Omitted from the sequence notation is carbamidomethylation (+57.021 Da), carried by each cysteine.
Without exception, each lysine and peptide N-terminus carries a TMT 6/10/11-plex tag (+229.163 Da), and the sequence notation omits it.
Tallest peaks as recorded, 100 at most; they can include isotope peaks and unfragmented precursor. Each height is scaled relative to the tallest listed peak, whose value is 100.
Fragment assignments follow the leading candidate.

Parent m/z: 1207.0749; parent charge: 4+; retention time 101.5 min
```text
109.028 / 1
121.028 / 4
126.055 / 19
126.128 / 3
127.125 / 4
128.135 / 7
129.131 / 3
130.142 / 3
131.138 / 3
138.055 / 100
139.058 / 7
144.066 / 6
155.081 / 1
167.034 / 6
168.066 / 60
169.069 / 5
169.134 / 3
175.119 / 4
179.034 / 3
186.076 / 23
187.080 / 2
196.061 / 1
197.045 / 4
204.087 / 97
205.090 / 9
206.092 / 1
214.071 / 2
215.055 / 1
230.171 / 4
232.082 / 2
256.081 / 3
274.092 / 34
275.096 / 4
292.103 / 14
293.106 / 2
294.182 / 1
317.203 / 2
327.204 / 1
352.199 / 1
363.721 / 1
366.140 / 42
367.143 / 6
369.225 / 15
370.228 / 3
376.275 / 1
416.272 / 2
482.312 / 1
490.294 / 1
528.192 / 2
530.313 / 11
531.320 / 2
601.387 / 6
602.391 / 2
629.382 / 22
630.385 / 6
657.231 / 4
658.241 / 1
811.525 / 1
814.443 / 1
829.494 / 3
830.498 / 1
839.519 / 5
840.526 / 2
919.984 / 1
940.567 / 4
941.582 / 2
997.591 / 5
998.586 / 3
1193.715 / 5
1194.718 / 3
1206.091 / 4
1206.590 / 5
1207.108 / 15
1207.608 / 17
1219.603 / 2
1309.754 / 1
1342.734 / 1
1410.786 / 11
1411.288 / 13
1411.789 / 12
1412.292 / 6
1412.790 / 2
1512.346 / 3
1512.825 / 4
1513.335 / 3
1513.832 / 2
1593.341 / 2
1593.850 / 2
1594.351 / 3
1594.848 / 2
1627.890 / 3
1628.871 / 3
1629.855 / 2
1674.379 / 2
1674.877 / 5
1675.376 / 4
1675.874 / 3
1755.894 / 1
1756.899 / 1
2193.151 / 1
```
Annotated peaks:
y(1) +R 175.12
y(3) +PP 369.23
y(4) +I 482.31
y(7) +TVF 829.49
b(1) +S 317.20
b(2) +V 416.27
b(3) +N 530.31
b(4) +V 629.38
b(6) +PI 839.52
b(7) +T 940.57
b(8) +G 997.59
b(10) +PV 1193.72
y(3)-NH3 352.20
a(4) 601.39
a(6) 811.53
oxonium HexNAc fragment 138.06
oxonium HexNAc fragment 144.07
oxonium HexNAc-2H2O 168.07
oxonium HexNAc-H2O 186.08
oxonium HexNAc 204.09
oxonium NeuAc-H2O 274.09
oxonium NeuAc 292.10
oxonium HexHexNAc 366.14
oxonium Hex2HexNAc 528.19
oxonium HexHexNAcNeuAc 657.23
Y1++ 1410.79
Y4++ 1674.38
int GP 155.08
int PVP 294.18
whole tag 230.17
reporter 126.13
reporter 127.13
reporter 128.14
reporter 129.13
reporter 130.14
reporter 131.14
oxonium HexNAc fragment M+1 139.06
oxonium HexNAc-2H2O M+1 169.07
oxonium HexNAc-H2O M+1 187.08
oxonium HexNAc M+1 205.09
oxonium HexNAc M+2 206.09
oxonium NeuAc-H2O M+1 275.10
oxonium NeuAc M+1 293.11
oxonium HexHexNAc M+1 367.14
y(3) M+1 370.23
b(3) M+1 531.32
a(4) M+1 602.39
b(4) M+1 630.39
y(7) M+1 830.50
b(6) M+1 840.53
b(8) M+1 998.59
b(10) M+1 1194.72
Y1++ M+1 1411.29
Y1++ M+2 1411.79
Y1++ M+3 1412.29
Y4++ M+1 1674.88
Y4++ M+2 1675.38
Y4++ M+3 1675.87
Top hit: SVNVPITGPVPTSPNVTVFIPPR with an N-glycan of about 2206 Da, composition not settled, taking the precursor as the M+2 isotope peak - strong
Measured neutral mass: 4824.270 Da

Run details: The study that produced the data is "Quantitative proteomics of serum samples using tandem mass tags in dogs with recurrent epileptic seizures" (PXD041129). Derived from Canis lupus. The protease used was trypsin. Acquisition was done on Q Exactive.